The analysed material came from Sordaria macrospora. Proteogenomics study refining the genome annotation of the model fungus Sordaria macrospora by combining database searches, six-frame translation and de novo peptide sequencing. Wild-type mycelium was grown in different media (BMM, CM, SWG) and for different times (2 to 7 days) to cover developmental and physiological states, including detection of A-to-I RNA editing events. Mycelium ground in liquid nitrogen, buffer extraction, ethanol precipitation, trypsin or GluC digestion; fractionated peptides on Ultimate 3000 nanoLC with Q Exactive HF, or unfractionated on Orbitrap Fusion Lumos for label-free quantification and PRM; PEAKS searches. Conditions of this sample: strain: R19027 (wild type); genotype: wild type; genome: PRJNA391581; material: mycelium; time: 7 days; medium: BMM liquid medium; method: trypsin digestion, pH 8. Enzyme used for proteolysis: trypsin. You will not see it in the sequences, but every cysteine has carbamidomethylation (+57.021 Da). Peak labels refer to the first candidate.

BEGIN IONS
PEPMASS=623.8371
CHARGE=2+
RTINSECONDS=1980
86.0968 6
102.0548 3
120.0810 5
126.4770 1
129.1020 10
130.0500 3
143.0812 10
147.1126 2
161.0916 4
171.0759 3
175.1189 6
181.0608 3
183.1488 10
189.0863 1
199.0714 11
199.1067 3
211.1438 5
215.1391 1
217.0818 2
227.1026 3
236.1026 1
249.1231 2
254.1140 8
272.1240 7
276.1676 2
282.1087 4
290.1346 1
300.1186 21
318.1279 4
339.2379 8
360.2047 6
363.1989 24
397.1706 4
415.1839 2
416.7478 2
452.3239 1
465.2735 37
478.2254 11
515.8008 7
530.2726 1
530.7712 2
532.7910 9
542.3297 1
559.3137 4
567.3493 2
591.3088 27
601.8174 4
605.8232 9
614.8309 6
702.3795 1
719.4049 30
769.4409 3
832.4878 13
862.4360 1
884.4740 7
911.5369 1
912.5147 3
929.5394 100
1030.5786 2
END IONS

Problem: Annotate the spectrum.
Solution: {"175.1189": "y1", "276.1676": "y2", "363.1989": "y3", "478.2254": "y4", "591.3088": "y5", "719.4049": "y6", "360.2047": "y6^2+", "832.4878": "y7", "416.7478": "y7^2+", "929.5394": "y8", "465.2735": "y8^2+", "1030.5786": "y9", "515.8008": "y9^2+", "559.3137": "y10^2+", "130.0500": "b1", "217.0818": "b2", "318.1279": "b3", "415.1839": "b4", "769.4409": "b7", "884.4740": "b8", "702.3795": "y6-NH3", "911.5369": "y8-H2O", "912.5147": "y8-NH3", "199.0714": "b2-H2O", "300.1186": "b3-H2O", "397.1706": "b4-H2O", "102.0548": "a1", "189.0863": "a2", "290.1346": "a3", "614.8309": "parent-H2O^2+", "183.1488": "PL-CO internal", "199.1067": "TP internal", "211.1438": "PL internal", "339.2379": "PLK internal", "452.3239": "PLKI internal", "567.3493": "PLKID internal", "86.0968": "immonium L/I"}

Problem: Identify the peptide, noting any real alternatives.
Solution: (ac)-SSTPLKIDSTR
P(correct): 0.99